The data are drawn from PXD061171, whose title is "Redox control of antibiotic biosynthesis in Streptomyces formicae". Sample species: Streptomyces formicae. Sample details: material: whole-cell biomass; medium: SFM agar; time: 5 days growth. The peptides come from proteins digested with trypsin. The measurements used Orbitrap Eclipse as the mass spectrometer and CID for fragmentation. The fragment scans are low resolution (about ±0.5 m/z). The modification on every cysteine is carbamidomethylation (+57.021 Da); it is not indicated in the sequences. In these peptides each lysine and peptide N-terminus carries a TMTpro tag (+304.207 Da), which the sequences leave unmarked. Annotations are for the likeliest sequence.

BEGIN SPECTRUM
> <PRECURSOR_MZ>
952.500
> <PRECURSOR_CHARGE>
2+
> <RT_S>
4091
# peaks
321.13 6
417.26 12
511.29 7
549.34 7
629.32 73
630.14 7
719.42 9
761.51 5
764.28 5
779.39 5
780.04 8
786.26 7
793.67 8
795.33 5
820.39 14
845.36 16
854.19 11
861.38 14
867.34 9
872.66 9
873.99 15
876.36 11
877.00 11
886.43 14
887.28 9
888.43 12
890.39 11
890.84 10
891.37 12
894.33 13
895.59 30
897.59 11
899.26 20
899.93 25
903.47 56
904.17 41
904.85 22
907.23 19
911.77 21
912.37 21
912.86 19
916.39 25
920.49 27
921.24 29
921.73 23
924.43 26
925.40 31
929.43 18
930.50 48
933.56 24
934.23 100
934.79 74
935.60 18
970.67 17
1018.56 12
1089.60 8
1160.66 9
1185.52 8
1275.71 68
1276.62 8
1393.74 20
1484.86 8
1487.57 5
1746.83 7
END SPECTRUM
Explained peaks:
mz,ion
417.26,y3
549.34,b2
629.32,y5
630.14,y5 iso1
719.42,b4
820.39,b5
886.43,y8
887.28,y8 iso1
891.37,a6
1018.56,b7
1089.60,b8
1160.66,b9
1185.52,y11
1275.71,b10
1276.62,b10 iso1
1484.86,y14
1487.57,b12
Candidates:
1) DEAVTVVAADPDLER - highly likely
PTMs: only the fixed ones
Formula: C75[13C]7H135N19[15N]2O30
Intensity explained: 22%
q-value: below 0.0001
From protein: Probable DNA 3'-5' helicase RecG (KY5_5747, A0A291QH50)
Location: 1044-1058
Observed mass: 1902.985 Da
Stretches of unproven order: A3-V4, P11-D12, L13-R15